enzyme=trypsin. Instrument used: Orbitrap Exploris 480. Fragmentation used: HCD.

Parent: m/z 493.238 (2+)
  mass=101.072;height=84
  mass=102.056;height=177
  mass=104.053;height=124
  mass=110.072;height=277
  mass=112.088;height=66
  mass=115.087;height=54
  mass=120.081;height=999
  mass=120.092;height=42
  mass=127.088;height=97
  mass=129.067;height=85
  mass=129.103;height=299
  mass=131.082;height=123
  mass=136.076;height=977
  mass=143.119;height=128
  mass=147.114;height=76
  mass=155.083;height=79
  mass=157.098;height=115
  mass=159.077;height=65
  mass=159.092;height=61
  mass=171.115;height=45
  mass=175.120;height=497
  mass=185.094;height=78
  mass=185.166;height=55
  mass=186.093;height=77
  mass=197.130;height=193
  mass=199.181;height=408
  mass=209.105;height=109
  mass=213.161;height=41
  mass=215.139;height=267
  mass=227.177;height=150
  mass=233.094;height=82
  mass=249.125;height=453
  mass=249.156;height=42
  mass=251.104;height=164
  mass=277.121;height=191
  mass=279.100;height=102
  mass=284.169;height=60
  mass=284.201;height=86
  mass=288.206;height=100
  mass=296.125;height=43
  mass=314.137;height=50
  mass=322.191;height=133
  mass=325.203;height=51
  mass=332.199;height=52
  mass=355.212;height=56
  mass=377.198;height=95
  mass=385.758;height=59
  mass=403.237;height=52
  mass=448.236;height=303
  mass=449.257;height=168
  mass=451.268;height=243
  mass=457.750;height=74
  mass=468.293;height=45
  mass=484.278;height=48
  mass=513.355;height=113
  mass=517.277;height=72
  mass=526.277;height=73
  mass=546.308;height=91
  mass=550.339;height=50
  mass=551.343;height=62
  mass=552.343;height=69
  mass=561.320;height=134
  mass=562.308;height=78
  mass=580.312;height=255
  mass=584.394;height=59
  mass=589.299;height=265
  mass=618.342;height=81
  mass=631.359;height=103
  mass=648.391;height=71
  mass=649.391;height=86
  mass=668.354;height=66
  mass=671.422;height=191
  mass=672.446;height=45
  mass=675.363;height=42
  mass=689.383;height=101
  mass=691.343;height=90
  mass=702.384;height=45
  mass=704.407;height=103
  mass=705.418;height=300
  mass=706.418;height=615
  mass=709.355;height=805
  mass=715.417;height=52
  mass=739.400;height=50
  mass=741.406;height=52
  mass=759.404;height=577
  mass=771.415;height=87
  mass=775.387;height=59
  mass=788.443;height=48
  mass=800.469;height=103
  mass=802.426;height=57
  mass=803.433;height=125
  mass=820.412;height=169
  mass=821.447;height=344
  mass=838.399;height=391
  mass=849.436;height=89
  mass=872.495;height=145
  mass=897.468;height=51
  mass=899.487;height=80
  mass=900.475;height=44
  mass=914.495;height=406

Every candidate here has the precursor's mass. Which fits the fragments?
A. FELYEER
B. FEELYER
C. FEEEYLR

Candidate C. Matched b and y ions per candidate: 4 for A, 5 for B and 7 for C.

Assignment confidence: 99%
Peaks accounted for: 102.056 E immonium; 112.088 R-17 immonium; 120.081 F immonium; 136.076 Y immonium; 175.120 y1; 249.125 a2; 277.121 b2; 288.206 y2; 451.268 y3; 580.312 y4; 691.343 y5-18; 709.355 y5; 838.399 y6
Likely co-fragmented peptide: LLGIGEANAK, charge 2, m/z 493.29; its peaks: 147.114 y1; 227.177 b2; 284.201 b3; 589.299 y6; 702.384 y7; 759.404 y8